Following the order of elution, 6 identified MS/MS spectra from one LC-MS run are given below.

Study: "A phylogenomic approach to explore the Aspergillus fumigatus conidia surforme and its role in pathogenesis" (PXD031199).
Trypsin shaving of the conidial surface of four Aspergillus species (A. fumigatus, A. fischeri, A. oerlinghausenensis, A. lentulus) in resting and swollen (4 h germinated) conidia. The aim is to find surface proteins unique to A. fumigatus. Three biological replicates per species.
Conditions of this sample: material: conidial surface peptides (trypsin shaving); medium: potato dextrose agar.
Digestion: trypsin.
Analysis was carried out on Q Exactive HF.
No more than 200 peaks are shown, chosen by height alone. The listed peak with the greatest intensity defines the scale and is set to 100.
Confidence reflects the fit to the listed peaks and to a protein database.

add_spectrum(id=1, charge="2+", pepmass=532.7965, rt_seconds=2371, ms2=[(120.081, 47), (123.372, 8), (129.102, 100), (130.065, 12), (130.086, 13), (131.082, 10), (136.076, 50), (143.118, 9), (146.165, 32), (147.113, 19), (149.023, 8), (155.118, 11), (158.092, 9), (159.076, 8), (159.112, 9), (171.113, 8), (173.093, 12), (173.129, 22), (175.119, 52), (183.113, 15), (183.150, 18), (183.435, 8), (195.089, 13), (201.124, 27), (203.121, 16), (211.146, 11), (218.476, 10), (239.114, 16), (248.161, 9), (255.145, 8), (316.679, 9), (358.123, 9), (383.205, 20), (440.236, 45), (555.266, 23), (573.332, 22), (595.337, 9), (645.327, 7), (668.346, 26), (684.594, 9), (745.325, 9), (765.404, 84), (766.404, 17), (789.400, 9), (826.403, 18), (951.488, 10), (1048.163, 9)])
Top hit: ISVPLDHQR
Assignment confidence: high, 99%
Modifications: none | Neutral mass: 1063.578 Da
Matched peaks:
m/z 158.092: y(1)-NH3
m/z 173.129: a(2)
m/z 175.119: y(1)
m/z 183.113: b(2)-H2O
m/z 201.124: b(2)
m/z 383.205: y(6)²⁺
m/z 440.236: y(3)
m/z 555.266: y(4)
m/z 668.346: y(5)
m/z 765.404: y(6)
m/z 766.404: y(6)+i
m/z 951.488: y(8)

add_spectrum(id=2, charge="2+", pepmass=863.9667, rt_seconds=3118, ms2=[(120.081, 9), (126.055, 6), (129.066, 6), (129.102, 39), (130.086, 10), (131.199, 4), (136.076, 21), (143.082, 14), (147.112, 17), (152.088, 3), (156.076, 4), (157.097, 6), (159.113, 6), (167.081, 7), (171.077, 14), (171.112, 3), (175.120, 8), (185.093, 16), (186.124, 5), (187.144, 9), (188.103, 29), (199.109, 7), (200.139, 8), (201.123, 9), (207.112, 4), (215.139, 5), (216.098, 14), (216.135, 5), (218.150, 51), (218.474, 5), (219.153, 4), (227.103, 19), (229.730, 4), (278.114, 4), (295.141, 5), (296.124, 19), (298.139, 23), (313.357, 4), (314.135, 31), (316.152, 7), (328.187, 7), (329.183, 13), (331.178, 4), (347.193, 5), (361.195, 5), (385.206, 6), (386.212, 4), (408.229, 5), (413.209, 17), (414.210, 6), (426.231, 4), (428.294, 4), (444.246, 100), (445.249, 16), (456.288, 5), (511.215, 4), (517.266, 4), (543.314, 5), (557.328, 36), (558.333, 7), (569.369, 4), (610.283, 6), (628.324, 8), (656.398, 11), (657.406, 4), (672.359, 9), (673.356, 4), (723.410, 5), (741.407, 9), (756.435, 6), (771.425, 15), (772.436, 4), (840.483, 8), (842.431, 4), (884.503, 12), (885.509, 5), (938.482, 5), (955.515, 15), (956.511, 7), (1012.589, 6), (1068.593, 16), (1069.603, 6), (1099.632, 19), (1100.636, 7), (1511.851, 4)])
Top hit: NTPSEVSKIVDIPEAK
Assignment confidence: high, 99%
Modifications: none | Neutral mass: 1725.919 Da
Matched peaks:
m/z 129.102: y(1)-H2O
m/z 130.086: y(1)-NH3
m/z 147.112: y(1)
m/z 157.097: internal PS-CO
m/z 167.081: internal PS-H2O
m/z 171.112: internal TP-CO
m/z 185.093: internal PS
m/z 188.103: a(2)
m/z 199.109: internal TP
m/z 200.139: y(2)-H2O
m/z 201.123: y(2)-NH3
m/z 216.098: b(2)
m/z 216.135: internal SK
m/z 218.150: y(2)
m/z 219.153: y(2)+i
m/z 227.103: internal PE
m/z 295.141: b(3)-H2O
m/z 296.124: b(3)-NH3
m/z 298.139: internal PEA
m/z 314.135: internal PSE
m/z 316.152: internal SEV
m/z 328.187: internal IVD
m/z 329.183: y(3)-H2O
m/z 347.193: y(3)
m/z 413.209: b(8)-H2O²⁺
m/z 426.231: y(4)-H2O
m/z 444.246: y(4)
m/z 445.249: y(4)+i
m/z 511.215: b(5)-H2O
m/z 557.328: y(5)
m/z 558.333: y(5)+i
m/z 610.283: b(6)-H2O
m/z 672.359: y(6)
m/z 771.425: y(7)
m/z 884.503: y(8)
m/z 885.509: y(8)+i
m/z 938.482: b(9)-H2O
m/z 1012.589: y(9)
m/z 1099.632: y(10)
m/z 1100.636: y(10)+i
m/z 1511.851: y(14)

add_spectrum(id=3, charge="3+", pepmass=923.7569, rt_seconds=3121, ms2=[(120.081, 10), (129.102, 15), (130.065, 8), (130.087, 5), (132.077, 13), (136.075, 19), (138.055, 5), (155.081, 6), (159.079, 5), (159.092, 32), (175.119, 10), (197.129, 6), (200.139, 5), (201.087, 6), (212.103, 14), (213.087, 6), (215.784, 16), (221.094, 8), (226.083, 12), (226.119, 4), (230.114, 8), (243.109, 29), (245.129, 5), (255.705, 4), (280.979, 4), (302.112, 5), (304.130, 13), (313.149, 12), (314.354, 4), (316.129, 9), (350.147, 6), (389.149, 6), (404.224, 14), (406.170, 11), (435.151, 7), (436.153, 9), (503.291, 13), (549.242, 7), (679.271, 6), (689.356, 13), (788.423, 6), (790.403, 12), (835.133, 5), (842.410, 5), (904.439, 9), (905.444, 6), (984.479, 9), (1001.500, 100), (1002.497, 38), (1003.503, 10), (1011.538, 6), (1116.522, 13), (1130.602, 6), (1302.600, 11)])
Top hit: NQYGGTSGGLTQTAMWDPNTGEVTQR
Assignment confidence: fairly high, 90%
Modifications: none | Neutral mass: 2768.249 Da
Matched peaks:
m/z 136.075: Imm-Y
m/z 159.092: Imm-W
m/z 175.119: y(1)
m/z 212.103: internal PN
m/z 213.087: internal DP
m/z 221.094: internal YG
m/z 226.083: b(2)-NH3
m/z 230.114: internal TQ
m/z 243.109: b(2)
m/z 302.112: internal WD
m/z 304.130: internal TAM
m/z 313.149: internal PNT
m/z 389.149: b(3)-NH3
m/z 404.224: y(3)
m/z 406.170: b(3)
m/z 503.291: y(4)
m/z 689.356: y(6)
m/z 790.403: y(7)
m/z 904.439: y(8)
m/z 905.444: y(8)+i
m/z 984.479: y(9)-NH3
m/z 1001.500: y(9)
m/z 1002.497: y(9)+i
m/z 1003.503: y(9)+2i
m/z 1116.522: y(10)
m/z 1302.600: y(11)

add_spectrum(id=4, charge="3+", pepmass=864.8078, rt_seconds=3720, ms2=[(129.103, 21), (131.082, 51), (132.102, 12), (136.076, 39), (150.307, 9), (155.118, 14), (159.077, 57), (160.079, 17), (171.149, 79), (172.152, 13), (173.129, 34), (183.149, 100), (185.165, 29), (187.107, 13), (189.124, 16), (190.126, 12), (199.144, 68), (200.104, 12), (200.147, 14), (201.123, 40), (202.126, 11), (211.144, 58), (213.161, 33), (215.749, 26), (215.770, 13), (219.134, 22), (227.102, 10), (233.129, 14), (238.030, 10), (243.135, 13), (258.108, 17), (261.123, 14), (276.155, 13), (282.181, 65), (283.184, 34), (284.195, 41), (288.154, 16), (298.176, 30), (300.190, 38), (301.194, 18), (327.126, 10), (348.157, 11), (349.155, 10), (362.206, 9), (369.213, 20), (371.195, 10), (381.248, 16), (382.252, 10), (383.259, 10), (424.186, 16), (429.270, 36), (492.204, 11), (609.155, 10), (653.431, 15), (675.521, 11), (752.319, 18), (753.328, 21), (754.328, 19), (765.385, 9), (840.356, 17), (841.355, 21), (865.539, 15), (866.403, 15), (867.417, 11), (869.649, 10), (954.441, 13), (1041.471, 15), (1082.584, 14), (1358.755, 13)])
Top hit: LVALKQQWDPENKFGAGAPIPLSL
Assignment confidence: fairly high, 90%
Modifications: none | Protein: FAD-linked oxidoreductase fmqD (fmqD, Q4WLW6) | Neutral mass: 2591.402 Da
Matched peaks:
m/z 132.102: y(1)
m/z 185.165: a(2)
m/z 201.123: y(2)-H2O
m/z 202.126: y(2)-H2O+i
m/z 213.161: b(2)
m/z 219.134: y(2)
m/z 284.195: b(3)
m/z 429.270: y(4)
m/z 653.431: b(6)
m/z 1082.584: b(9)

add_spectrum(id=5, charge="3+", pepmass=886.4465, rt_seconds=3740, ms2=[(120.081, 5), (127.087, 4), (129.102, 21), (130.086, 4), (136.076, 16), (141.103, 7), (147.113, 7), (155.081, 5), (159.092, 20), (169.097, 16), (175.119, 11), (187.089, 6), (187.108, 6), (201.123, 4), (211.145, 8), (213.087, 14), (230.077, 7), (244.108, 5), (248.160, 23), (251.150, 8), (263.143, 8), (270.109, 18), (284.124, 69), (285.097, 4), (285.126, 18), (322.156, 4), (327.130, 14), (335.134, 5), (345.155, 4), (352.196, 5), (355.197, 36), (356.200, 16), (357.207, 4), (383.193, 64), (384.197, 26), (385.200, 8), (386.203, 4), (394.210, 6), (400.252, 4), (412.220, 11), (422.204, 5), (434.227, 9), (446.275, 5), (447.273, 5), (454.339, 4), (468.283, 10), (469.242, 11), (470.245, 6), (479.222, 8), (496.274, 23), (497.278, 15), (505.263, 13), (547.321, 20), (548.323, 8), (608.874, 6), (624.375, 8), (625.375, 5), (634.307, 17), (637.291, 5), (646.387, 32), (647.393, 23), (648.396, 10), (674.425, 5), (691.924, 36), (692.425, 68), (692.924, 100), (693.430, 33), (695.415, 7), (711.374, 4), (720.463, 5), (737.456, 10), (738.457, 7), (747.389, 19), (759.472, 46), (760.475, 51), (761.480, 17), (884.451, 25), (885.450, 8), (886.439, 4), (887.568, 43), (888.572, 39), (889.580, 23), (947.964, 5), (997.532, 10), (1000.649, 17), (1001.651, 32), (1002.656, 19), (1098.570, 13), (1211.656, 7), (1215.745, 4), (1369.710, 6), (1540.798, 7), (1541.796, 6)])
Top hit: IGPDGGLTGWYGNSALTLHLEAGETK
Assignment confidence: high, 99%
Modifications: none | Protein: Allergen Asp f 4 (AFUA_2G03830, O60024) | Neutral mass: 2656.318 Da
Matched peaks:
m/z 129.102: y(1)-H2O
m/z 130.086: y(1)-NH3
m/z 136.076: Imm-Y
m/z 147.113: y(1)
m/z 159.092: Imm-W
m/z 230.077: internal DGG
m/z 248.160: y(2)
m/z 270.109: internal GPD
m/z 327.130: internal GPDG
m/z 335.134: internal YGN
m/z 345.155: internal TGW
m/z 352.196: internal TLH
m/z 355.197: a(4)
m/z 356.200: a(4)+i
m/z 357.207: a(4)+2i
m/z 383.193: b(4)
m/z 384.197: b(4)+i
m/z 385.200: b(4)+2i
m/z 386.203: internal NSAL
m/z 422.204: b(5)-H2O
m/z 434.227: y(4)
m/z 479.222: b(6)-H2O
m/z 505.263: y(5)
m/z 634.307: y(6)
m/z 711.374: b(8)
m/z 747.389: y(7)
m/z 884.451: y(8)
m/z 885.450: y(8)+i
m/z 997.532: y(9)
m/z 1098.570: y(10)
m/z 1211.656: y(11)
m/z 1369.710: y(13)
m/z 1540.798: y(15)
m/z 1541.796: y(15)+i

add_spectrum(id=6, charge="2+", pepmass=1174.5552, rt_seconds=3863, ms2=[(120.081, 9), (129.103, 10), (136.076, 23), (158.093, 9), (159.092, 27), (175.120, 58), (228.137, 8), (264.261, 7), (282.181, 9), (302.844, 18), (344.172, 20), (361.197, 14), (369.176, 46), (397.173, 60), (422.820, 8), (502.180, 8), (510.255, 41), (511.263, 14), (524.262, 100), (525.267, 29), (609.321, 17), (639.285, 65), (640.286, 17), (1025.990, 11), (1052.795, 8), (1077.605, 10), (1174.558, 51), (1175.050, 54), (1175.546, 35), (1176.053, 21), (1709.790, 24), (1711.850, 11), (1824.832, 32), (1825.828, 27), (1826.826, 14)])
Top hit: (pyro)-QADVIVQAIRQEEMDDYWR
Assignment confidence: high, 99%
Modifications: cyclisation to pyroglutamate on the N-terminus | Protein: adenosine deaminase (AFUA_3G15090, Q4WZ26) | Neutral mass: 2347.096 Da
Matched peaks:
m/z 136.076: Imm-Y
m/z 158.093: y(1)-NH3
m/z 159.092: Imm-W
m/z 175.120: y(1)
m/z 344.172: y(2)-NH3
m/z 361.197: y(2)
m/z 369.176: a(4)
m/z 397.173: b(4)
m/z 510.255: b(5)
m/z 511.263: b(5)+i
m/z 524.262: y(3)
m/z 525.267: y(3)+i
m/z 609.321: b(6)
m/z 639.285: y(4)
m/z 640.286: y(4)+i
m/z 1025.990: y(16)²⁺
m/z 1077.605: b(10)
m/z 1709.790: b(15)
m/z 1824.832: b(16)
m/z 1825.828: b(16)+i
m/z 1826.826: b(16)+2i